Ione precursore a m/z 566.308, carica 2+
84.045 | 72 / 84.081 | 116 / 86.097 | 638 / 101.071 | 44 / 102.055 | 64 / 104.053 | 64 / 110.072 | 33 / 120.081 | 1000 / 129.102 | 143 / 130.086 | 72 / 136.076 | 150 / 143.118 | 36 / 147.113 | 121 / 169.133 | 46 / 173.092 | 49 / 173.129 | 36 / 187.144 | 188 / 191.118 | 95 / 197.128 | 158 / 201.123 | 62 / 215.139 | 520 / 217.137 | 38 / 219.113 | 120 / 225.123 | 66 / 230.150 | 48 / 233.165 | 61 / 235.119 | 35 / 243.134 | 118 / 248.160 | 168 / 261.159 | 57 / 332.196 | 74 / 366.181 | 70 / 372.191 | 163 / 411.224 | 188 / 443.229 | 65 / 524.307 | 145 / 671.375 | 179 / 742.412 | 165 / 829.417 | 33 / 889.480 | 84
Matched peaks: y1 +K at 147.113 | y2 +T at 248.160 | y3 +Y at 411.224 | y4 +L at 524.307 | y5 +F at 671.375 | y6 +A at 742.412 | y7 +F at 889.480 | b2 +EL at 243.134 | y1-H2O at 129.102 | y1-NH3 at 130.086 | y2-H2O at 230.150 | b2-H2O at 225.123 | b3-H2O at 372.191 | b4-H2O at 443.229 | a1 at 102.055 | a2 at 215.139 | int. FA-CO at 191.118 | int. FA at 219.113 | int. LF-CO at 233.165 | int. LF at 261.159 | int. LFA at 332.196 | int. FAF at 366.181 | immonium E-H2O at 84.045 | immonium K-NH3 at 84.081 | immonium L/I at 86.097 | immonium F at 120.081 | immonium Y at 136.076
ID: ELFAFLYTK [secure]
Molecular formula: C57H82N10O14
Calculated monoisotopic mass: 1130.6012 Da
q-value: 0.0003
Protein: Uridylate-specific endoribonuclease (endou, A0A8C4DHF6)
Precursor neutral mass: 1130.601 Da
Order not fixed by the main ion series: E1-L2

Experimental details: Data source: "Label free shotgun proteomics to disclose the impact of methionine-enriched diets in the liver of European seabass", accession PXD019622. Sample from Dicentrarchus labrax. Experimental condition: material: liver; time: 85 days of feeding. Enzyme: trypsin. The mass spectrometer used for acquisition was Q Exactive.